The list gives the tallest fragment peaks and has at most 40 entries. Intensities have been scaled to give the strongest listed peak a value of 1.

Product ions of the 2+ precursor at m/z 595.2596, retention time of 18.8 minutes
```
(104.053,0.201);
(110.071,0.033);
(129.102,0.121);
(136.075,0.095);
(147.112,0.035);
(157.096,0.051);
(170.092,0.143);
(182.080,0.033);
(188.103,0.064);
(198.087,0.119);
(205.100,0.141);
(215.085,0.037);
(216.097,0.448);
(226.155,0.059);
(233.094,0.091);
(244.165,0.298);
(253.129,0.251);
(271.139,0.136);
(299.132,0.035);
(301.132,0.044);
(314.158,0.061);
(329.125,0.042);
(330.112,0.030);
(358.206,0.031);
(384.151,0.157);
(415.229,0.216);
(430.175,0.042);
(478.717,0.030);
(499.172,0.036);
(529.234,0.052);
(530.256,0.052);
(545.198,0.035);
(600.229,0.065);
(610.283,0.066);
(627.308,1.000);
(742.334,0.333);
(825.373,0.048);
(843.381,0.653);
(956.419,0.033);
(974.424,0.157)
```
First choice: GGTMTDPDGNPK - 99%
Modifications: none
Elemental formula: C47H76N14O20S
Calculated mass: 1188.5081 Da
Precursor mass error: -2.9 ppm
Share of listed intensity explained: 82%
Bonds covered: 9 of 11
Assignments: 627.308 [y6]; 843.381 [y8]; 216.097 [b3]; 742.334 [y7]; 244.165 [y2]; 415.229 [y4]; 104.053 [imm. M]; 974.424 [y9]; 384.151 [PDGN internal]; 205.100 [TM-CO internal]; 129.102 [y1-H2O]; 198.087 [b3-H2O]; 233.094 [TM internal]; 610.283 [y6-NH3]; 188.103 [a3]; 314.158 [y6 2+]; 226.155 [y2-H2O]; 529.234 [y10-H2O 2+]; 530.256 [y5]; 825.373 [y8-H2O]; 329.125 [b4-H2O]; 430.175 [b5-H2O]; 215.085 [TM-H2O internal]; 545.198 [b6-H2O]; 147.112 [y1]; 956.419 [y9-H2O]; 358.206 [y3]

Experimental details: The analysed material came from Homo sapiens. The peptide ions were fragmented by HCD.